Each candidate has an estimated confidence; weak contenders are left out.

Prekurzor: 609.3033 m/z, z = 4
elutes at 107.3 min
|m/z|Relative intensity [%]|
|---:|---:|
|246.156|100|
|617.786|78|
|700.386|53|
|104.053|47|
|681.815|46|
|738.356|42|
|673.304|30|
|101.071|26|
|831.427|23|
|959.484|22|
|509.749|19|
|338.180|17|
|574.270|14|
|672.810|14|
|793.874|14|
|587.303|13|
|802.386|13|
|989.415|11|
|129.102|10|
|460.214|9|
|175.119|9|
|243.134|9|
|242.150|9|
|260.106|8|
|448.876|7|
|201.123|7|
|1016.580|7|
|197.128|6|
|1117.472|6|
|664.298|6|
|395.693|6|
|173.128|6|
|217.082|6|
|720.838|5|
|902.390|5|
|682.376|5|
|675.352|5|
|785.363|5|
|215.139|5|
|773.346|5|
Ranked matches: {"KLETDLMQLQSEVEDASRDAR": 0.99}
Modifications: none | Calculated mass: 2433.1806 Da | Precursor error: +1.4 ppm | Species: Homo sapiens | Residues the ladder does not order: K1-D5, A16-D19
What each peak is: 246.156: y2+ | 617.786: y11++ | 700.386: b6+ | 104.053: imm(M) | 681.815: y12++ | 738.356: y13++ | 673.304: y12-NH3++ | 101.071: imm(Q) | 831.427: b7+ | 959.484: b8+ | 509.749: y9++ | 338.180: y6++ | 574.270: y10++ | 672.810: y12-H2O++ | 793.874: y14-NH3++ | 587.303: b5+ | 802.386: y14++ | 460.214: y8++ | 175.119: y1+ | 243.134: internal-LE | 242.150: internal-QL | 260.106: internal-MQ | 395.693: y7++ | 217.082: internal-TD | 902.390: y8-NH3+ | 682.376: b6-H2O+ | 675.352: y6+ | 215.139: internal-LE-CO | 773.346: y7-NH3+

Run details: Taxon: Homo sapiens. Sample conditions: method: strong cation exchange fractionation; extract: strong cation exchange peptide fraction; fraction: SCX fraction 5. The enzyme used for digestion was trypsin. MS/MS fragmentation: HCD.